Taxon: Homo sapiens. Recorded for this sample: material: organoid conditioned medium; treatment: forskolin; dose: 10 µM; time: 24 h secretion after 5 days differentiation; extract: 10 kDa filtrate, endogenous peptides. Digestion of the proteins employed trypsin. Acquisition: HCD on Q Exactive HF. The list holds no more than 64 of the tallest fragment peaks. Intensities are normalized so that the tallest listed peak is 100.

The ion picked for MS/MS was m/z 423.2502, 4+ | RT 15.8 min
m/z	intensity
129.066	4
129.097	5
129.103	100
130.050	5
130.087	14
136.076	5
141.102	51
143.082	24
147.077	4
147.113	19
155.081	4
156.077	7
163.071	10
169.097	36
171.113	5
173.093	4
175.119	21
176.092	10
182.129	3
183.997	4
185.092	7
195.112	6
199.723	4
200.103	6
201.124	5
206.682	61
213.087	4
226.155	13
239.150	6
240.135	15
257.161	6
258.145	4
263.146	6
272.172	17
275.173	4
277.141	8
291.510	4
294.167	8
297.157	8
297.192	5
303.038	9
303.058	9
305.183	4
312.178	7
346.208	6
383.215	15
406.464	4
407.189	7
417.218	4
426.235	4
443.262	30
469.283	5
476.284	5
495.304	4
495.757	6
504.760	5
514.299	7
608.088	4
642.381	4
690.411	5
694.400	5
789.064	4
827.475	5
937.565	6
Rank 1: AAPAPKAQKGQKAPAQK [0.99]
Formula: C74H128N24O21
Calculated monoisotopic mass: 1688.9686 Da
Matched intensity: 37%
Cleavages seen: 9 of 16
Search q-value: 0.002
Protein's organism: Homo sapiens
Residues the ladder does not order: P5-K9, G10-K12
Fragment ions:
| m/z | ion |
|---|---|
| 129.103 | y1-H2O |
| 130.087 | y1-NH3 |
| 143.082 | b2 |
| 147.113 | y1 |
| 240.135 | b3 |
| 257.161 | y2-H2O |
| 258.145 | y2-NH3 |
| 275.173 | y2 |
| 297.157 | PAQ internal |
| 297.192 | APK internal |
| 346.208 | y3 |
| 426.235 | y4-NH3 |
| 443.262 | y4 |
| 514.299 | y5 |
| 690.411 | y13^2 |
| 827.475 | y8 |